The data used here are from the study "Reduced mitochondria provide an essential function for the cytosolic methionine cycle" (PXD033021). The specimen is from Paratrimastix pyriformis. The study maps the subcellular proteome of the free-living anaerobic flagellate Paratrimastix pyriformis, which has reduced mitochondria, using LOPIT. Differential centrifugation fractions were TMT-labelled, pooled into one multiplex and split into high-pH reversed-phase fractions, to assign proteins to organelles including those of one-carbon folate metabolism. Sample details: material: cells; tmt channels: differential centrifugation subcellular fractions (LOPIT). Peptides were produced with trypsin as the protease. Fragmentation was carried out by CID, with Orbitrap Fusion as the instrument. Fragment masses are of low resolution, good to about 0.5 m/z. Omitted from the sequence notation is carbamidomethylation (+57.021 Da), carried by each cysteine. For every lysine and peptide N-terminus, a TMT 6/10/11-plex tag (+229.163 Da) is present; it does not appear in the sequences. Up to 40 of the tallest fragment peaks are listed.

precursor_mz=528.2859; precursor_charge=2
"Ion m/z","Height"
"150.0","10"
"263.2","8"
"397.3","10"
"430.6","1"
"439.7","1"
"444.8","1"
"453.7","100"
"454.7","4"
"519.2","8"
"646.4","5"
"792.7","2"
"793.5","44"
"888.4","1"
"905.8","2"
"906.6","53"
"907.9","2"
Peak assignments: 150.0 = y1 +M, 263.2 = y2 +L, 646.4 = b4, 793.5 = b5 +F, 906.6 = b6 +L, 519.2 = prec-H2O^2+
Best hit: SLTDFLM (confident)
PTMs: only the fixed ones
Formula: C45[13C]4H79N8[15N]O14S
Theoretical neutral mass: 1054.5572 Da
Intensity explained: 51%
Species: Paratrimastix pyriformis
Residues whose order the peaks leave open: S1-D4